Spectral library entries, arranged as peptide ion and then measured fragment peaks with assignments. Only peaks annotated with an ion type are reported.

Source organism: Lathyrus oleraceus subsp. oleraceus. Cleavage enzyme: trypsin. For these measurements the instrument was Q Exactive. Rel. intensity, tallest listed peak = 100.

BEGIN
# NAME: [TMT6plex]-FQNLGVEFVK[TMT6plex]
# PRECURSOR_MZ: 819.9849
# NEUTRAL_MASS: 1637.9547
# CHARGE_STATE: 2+
120.081;7 [immonium F]
230.170;100 [cleaved tag]
349.243;22 [a1]
376.275;39 [y1]
377.238;33 [b1]
475.344;12 [y2]
477.302;10 [a2]
505.297;33 [b2]
591.340;12 [a3]
619.339;39 [b3]
622.412;14 [y3]
704.430;13 [a4]
732.424;10 [b4]
733.443;4 [y4-H2O]
751.455;11 [y4]
789.444;29 [b5]
860.516;10 [a6]
888.513;18 [b6]
907.547;16 [y6]
989.564;4 [a7]
1017.557;23 [b7]
1020.630;5 [y7]
1164.632;8 [b8]
1638.961;25 [parent]
END
Estimated probability: 99%

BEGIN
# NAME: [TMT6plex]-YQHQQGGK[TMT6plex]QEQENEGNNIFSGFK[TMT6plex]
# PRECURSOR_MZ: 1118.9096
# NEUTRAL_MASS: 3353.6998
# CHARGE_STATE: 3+
110.072;5 [immonium H]
230.170;100 [cleaved tag]
365.238;15 [a1]
376.276;22 [y1]
393.234;30 [b1]
493.297;14 [a2]
521.292;36 [b2]
523.344;11 [y2]
580.366;20 [y3]
630.357;13 [a3]
658.349;18 [b3]
667.398;24 [y4]
693.389;4 [b8++]
757.419;5 [b9++]
786.410;12 [b4]
814.465;30 [y5]
914.474;5 [b5]
927.552;4 [y6]
1007.512;5 [b13++]
1041.600;4 [y7]
1072.032;4 [b14++]
1770.929;8 [b11]
END
Estimated probability: 99%

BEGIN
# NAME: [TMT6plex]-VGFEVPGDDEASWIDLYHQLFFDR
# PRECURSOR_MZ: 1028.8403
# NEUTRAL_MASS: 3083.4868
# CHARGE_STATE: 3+
110.072;22 [immonium H]
120.081;12 [immonium F]
136.076;6 [immonium Y]
159.092;47 [immonium W]
175.119;25 [y1]
230.170;28 [cleaved tag]
245.077;6 [int DE]
266.125;12 [int HQ]
270.108;17 [int PGD]
274.118;8 [int SW]
301.129;8 [int YH]
301.244;10 [a1]
329.239;10 [b1]
385.135;30 [int PGDD]
386.261;8 [b2]
429.187;5 [int YHQ]
505.334;7 [a3]
514.178;10 [int PGDDE]
533.327;23 [b3]
584.283;13 [y4]
634.375;15 [a4]
662.371;100 [b4]
697.367;11 [y5]
733.445;27 [a5]
761.439;79 [b5]
825.426;12 [y6]
962.482;18 [y7]
1125.545;6 [y8]
1238.631;8 [y9]
1353.657;13 [y10]
1414.665;7 [b12-H2O]
END
Estimated probability: 99%

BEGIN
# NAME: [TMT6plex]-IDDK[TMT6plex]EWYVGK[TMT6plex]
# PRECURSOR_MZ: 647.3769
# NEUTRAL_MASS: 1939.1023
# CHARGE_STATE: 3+
136.076;7 [immonium Y]
230.170;100 [cleaved tag]
315.259;12 [a1]
343.254;10 [b1]
376.276;20 [y1]
430.286;12 [a2]
433.297;29 [y2]
458.282;18 [b2]
532.366;21 [y3]
573.308;27 [b3]
695.429;15 [y4]
881.508;14 [y5]
1031.615;12 [a5]
1059.610;26 [b5]
1217.694;18 [a6]
1245.689;12 [b6]
1367.807;14 [y7]
1380.757;17 [a7]
1408.740;16 [b7]
1482.832;8 [y8]
END
Estimated probability: 99%